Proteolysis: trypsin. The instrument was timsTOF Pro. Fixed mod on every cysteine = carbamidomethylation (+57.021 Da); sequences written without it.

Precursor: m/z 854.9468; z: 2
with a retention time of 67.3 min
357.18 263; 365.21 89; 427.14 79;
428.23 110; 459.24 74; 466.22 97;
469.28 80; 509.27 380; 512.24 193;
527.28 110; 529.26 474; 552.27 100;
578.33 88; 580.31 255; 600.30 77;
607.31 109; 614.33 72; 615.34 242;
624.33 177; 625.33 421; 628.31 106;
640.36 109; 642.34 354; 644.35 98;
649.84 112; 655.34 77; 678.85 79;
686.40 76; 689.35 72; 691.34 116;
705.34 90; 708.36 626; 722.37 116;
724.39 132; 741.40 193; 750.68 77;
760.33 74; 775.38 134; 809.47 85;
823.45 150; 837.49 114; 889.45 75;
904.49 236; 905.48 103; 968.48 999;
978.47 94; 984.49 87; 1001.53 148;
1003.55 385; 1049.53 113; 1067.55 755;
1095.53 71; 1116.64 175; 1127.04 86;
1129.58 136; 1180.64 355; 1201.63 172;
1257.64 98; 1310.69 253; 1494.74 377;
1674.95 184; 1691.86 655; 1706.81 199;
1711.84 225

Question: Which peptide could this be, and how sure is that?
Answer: {"TLANEIVLM[Oxidation]QAGSAFK": "99%"}

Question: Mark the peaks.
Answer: {"y9": 968.48, "y10": 1067.55, "y7": 708.36, "b5": 529.26, "y10-CH4SO": 1003.55, "y5": 509.27, "y14": 1494.74, "y11": 1180.64, "b6": 642.34, "y6": 580.31, "b5-NH3": 512.24, "b7": 741.40, "b6-H2O": 624.33, "b9": 1001.53, "b10": 1129.58, "b7-NH3": 724.39, "y7-NH3": 691.34, "y10-H2O": 1049.53, "b12": 1257.64, "y3": 365.21, "b9-NH3": 984.49, "y12^2": 655.34}